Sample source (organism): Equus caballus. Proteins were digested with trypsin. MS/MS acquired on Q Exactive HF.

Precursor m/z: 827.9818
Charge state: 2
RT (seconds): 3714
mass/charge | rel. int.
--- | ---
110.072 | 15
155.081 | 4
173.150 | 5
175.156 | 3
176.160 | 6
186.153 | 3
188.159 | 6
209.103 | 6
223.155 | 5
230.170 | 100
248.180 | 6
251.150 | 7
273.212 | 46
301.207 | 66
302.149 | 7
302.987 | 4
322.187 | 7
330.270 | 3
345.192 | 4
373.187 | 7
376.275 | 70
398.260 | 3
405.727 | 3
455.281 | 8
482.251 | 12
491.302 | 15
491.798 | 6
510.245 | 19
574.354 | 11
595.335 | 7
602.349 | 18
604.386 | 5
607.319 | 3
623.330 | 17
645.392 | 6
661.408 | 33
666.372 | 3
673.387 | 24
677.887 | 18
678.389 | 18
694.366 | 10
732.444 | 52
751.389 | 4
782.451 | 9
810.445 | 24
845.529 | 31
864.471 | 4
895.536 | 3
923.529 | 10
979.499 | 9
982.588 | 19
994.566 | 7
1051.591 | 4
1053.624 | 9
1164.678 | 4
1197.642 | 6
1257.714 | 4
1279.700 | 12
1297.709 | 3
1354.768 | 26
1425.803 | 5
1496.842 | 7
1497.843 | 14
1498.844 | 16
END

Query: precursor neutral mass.
1653.949 Da, from (m/z − 1.00728) × 2.

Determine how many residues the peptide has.
12 residues in total.

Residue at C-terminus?
The residue is lysine (K).

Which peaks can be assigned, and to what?
376.28 y1; 491.30 y2; 604.39 y3; 661.41 y4; 732.44 y5; 845.53 y6; 982.59 y7; 491.80 y7^2+; 1053.62 y8; 1257.71 y10; 1354.77 y11; 677.89 y11^2+; 301.21 b1; 398.26 b2; 455.28 b3; 602.35 b4; 673.39 b5; 810.45 b6; 405.73 b6^2+; 923.53 b7; 994.57 b8; 1051.59 b9; 1164.68 b10; 1279.70 b11; 273.21 a1; 574.35 a4; 645.39 a5; 782.45 a6; 895.54 a7; 155.08 int PG; 209.10 int AH; 223.16 int HL-CO; 251.15 int HL; 302.15 int PGF; 322.19 int AHL; 373.19 int PGFA; 510.25 int PGFAH; 623.33 int PGFAHL; 110.07 H immonium; 230.17 tag ion; 678.39 y11^2+ M+1

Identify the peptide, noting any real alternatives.
1. [TMT6plex]-APGFAHLAGLDK[TMT6plex] | high